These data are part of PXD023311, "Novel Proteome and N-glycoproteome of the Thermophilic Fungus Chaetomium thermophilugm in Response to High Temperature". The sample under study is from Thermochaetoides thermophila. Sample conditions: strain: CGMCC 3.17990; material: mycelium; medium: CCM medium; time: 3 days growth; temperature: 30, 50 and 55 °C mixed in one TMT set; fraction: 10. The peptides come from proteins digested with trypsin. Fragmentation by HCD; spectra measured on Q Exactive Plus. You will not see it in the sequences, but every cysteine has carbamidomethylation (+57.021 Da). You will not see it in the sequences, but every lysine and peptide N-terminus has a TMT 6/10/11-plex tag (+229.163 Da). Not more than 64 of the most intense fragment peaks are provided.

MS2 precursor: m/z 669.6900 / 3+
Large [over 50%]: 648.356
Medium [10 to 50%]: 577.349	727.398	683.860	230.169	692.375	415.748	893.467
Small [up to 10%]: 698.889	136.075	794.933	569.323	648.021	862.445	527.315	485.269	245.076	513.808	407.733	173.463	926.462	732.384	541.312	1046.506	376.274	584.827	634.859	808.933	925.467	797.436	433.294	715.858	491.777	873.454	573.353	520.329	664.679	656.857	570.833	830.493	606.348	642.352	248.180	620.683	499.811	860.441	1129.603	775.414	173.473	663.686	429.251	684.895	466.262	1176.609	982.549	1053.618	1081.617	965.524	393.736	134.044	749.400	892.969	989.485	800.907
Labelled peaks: y1 +K at 376.274 | y2 +G at 433.294 | y3 +S at 520.329 | y4 +G at 577.349 | y5 +D at 692.375 | b5^2 at 407.733 | b7 +PA at 982.549 | b7^2 at 491.777 | b8 +V at 1081.617 | b8^2 at 541.312 | b9^2 +S at 584.827 | b11^2 +M[Oxidation]D at 715.858 | y6-CH4SO at 775.414 | y7-CH4SO at 862.445 | y10-CH4SO at 1129.603 | b5-NH3 at 797.436 | b7-NH3 at 965.524 | a8 at 1053.618 | precursor-CH4SO^3 at 648.356 | precursor-H2O^3 at 663.686 | intact tag at 230.169
ID: LGREEPAVSM[Oxidation]DGSGK
ID confidence: 99%
Mods: oxidation on M10
Formula: C78[13C]8H145N21[15N]2O29S
Theoretical neutral mass: 2006.0508 Da
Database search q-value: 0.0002
Protein match: Coatomer subunit beta' (CTHT_0037490, G0S7Y9)
Position in protein: 298-312
Taxon: Chaetomium thermophilum
Measured neutral mass: 2006.048 Da
Order taken from the database: L1-E5, P6-A7